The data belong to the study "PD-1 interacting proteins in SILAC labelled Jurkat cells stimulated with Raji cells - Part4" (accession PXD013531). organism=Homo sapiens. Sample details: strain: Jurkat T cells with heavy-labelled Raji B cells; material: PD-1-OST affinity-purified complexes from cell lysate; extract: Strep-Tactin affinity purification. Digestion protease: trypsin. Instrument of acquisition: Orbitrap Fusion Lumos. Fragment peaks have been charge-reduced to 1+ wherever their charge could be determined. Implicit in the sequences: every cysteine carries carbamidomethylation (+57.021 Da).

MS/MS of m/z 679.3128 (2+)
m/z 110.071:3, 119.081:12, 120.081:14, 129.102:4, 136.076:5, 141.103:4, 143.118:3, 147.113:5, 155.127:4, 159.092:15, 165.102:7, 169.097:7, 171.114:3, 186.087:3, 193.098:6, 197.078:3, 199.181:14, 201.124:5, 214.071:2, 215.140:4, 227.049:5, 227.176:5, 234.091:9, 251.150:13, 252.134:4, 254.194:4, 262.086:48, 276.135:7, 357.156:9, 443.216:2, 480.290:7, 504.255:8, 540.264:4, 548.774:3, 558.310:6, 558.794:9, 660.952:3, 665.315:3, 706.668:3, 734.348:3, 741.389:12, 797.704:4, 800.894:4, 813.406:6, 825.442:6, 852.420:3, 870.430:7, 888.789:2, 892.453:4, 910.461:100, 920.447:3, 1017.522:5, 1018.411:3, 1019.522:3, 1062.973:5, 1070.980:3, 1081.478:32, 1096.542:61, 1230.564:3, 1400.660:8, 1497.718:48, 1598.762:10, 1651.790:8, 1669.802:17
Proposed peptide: TCWPTDLEEAK(+8), probability 45%
Observed mass: 1356.611 Da
Identified fragments:
910.461 y8
1096.542 y9
262.086 b2
159.092 imm(W)
234.091 a2
813.406 y7
155.127 y1
892.453 y8-H2O
540.264 y9-NH3^2+
548.774 y9^2+
443.216 int LEEA